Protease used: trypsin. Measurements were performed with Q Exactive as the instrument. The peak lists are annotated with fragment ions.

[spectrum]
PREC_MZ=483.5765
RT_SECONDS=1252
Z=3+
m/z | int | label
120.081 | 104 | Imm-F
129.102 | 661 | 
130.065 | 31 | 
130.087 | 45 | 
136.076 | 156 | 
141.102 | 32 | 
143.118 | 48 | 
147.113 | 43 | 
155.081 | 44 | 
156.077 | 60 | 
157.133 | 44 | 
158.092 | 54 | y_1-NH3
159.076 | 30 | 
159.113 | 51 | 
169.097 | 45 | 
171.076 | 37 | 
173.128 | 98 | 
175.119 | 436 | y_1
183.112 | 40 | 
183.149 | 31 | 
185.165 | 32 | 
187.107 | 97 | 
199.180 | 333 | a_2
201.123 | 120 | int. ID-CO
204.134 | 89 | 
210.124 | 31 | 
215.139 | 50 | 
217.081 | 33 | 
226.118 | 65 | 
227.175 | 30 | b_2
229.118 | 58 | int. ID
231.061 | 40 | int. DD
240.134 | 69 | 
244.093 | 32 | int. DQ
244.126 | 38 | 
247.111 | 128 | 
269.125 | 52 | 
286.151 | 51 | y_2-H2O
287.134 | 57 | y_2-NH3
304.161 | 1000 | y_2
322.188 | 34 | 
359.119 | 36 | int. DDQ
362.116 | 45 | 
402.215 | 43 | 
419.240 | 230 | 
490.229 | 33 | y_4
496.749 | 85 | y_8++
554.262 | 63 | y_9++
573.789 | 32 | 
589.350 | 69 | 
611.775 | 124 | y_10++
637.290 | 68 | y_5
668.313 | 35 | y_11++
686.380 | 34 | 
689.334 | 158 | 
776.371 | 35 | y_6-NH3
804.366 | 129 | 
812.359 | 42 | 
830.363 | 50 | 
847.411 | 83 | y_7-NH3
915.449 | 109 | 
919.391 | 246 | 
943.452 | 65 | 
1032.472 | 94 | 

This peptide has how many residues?
It has 12 residues.

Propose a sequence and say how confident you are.
- LIDDQARFADER (very high)

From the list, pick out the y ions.
y1, y2, y4, y5, y8, y9, y10 and y11.

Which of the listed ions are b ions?
b2.

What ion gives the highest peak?
m/z 304.161 is due to y_2, that is, the last 2 residues (ER), charge 1+.